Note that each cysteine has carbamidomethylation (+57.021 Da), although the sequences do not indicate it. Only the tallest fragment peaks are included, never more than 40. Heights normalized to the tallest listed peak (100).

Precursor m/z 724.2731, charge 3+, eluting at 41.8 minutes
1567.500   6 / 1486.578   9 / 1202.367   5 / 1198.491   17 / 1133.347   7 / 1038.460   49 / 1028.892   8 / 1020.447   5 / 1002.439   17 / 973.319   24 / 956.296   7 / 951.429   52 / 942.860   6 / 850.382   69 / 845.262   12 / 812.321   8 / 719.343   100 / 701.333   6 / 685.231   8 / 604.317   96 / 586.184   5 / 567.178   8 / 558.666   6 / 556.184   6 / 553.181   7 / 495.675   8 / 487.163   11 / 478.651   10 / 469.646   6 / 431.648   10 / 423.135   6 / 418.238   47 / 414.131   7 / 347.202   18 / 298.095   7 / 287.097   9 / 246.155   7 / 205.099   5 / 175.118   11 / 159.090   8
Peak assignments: {"y1": 175.12, "y2": 246.16, "y3": 347.20, "y4": 418.24, "y5": 604.32, "y6": 719.34, "y7": 850.38, "y8": 951.43, "y9": 1038.46, "y10": 1198.49, "y12": 1486.58, "y13(2+)": 812.32, "y15(2+)": 942.86, "b3": 287.10, "b6": 685.23, "b7": 845.26, "b7(2+)": 423.14, "b8": 973.32, "b8(2+)": 487.16, "b9": 1133.35, "b9(2+)": 567.18, "b13": 1567.50, "y6-H2O": 701.33, "y9-H2O": 1020.45, "b7-H2O(2+)": 414.13, "b8-NH3": 956.30, "b8-NH3(2+)": 478.65, "b9-NH3(2+)": 558.67, "b10-H2O": 1202.37, "internal CH": 298.10, "internal CHCQ": 586.18, "immonium W": 159.09}
Top hit: DGNTCHCQCSTMDWATAR, 0.99
Molecular formula: C83H127N29O32S4
Precursor error: -5.1 ppm
Matched intensity: 91%
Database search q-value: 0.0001
Organism: Mus musculus
Precursor neutral mass: 2169.797 Da
Order not fixed by the main ion series: D1-N3, T4-C5

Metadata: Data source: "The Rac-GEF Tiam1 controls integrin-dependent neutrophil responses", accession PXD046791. The sample was prepared from Mus musculus. Sample conditions: material: neutrophils; treatment: fMLP; bait GST-Rac1-G15A; extract: GST-Rac1-G15A pull-down, high-pH reversed-phase fractions. Digestion protease: trypsin. Setup: Orbitrap Fusion Lumos, HCD.